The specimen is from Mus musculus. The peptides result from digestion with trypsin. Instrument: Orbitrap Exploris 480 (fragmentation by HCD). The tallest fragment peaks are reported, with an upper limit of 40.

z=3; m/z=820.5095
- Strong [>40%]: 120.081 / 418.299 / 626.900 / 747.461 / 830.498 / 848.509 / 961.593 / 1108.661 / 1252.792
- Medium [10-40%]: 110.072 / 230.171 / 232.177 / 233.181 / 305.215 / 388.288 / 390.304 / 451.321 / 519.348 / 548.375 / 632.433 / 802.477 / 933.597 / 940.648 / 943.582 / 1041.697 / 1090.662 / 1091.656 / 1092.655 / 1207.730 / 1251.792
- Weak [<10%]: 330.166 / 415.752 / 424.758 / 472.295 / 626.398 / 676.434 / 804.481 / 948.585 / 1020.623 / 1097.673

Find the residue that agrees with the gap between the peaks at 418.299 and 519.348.
The spacing of 101.049 matches threonine (T), whose residue mass is 101.048.

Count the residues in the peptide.
The peptide has 14 residues.

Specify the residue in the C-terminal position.
It is lysine (K).

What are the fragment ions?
{"451.321": "y1", "940.648": "y3", "1041.697": "y4", "1252.792": "y6", "626.900": "y6(2+)", "676.434": "y7(2+)", "418.299": "b1", "519.348": "b2", "632.433": "b3", "747.461": "b4", "848.509": "b5", "961.593": "b6", "1108.661": "b7", "1207.730": "b8", "830.498": "b5-H2O", "943.582": "b6-H2O", "390.304": "a1", "933.597": "a6", "330.166": "internal-TLD", "802.477": "internal-PNTGK[TMTpro]", "120.081": "imm. F", "305.215": "tag ion"}

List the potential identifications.
#1 [TMTpro]-LTLDTIFVPNTGK[TMTpro]K[TMTpro] - 99%

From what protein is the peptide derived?
Non-selective voltage-gated ion channel VDAC3 (Vdac3, Q60931), residues 97 to 110.

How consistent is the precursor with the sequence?
The calculated m/z is 820.5066, so the error is +3.5 ppm.

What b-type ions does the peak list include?
b1, b2, b3, b4, b5, b6, b7 and b8.